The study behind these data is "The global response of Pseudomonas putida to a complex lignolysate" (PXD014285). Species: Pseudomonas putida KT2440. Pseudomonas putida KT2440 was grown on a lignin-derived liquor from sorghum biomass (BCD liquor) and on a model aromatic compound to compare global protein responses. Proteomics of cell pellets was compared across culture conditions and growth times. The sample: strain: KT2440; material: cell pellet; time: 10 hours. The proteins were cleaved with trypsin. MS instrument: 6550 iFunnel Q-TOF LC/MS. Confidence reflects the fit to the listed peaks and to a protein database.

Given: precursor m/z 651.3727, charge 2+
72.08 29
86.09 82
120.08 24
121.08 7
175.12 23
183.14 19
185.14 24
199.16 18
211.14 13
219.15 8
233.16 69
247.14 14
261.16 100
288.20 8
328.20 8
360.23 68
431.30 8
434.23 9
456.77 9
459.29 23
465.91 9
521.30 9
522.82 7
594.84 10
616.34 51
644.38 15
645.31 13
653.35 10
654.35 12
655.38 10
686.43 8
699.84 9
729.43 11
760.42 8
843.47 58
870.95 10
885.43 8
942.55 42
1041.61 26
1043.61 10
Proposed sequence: IFVVNLEQAIR, 90%
PTMs: none
Error: -14.9 ppm
Matched intensity: 71%
Bonds covered: 8 of 10
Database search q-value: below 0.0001
Order not fixed by the main ion series: E7-A9
Matched peaks:
| m/z | ion |
|---|---|
| 72.08 | Imm-V |
| 86.09 | Imm-L/I |
| 120.08 | Imm-F |
| 175.12 | y1 |
| 233.16 | a2 |
| 261.16 | b2 |
| 288.20 | y2 |
| 360.23 | b3 |
| 459.29 | b4 |
| 521.30 | y9^2 |
| 594.84 | y10^2 |
| 616.34 | y5 |
| 686.43 | b6 |
| 729.43 | y6 |
| 843.47 | y7 |
| 942.55 | y8 |
| 1041.61 | y9 |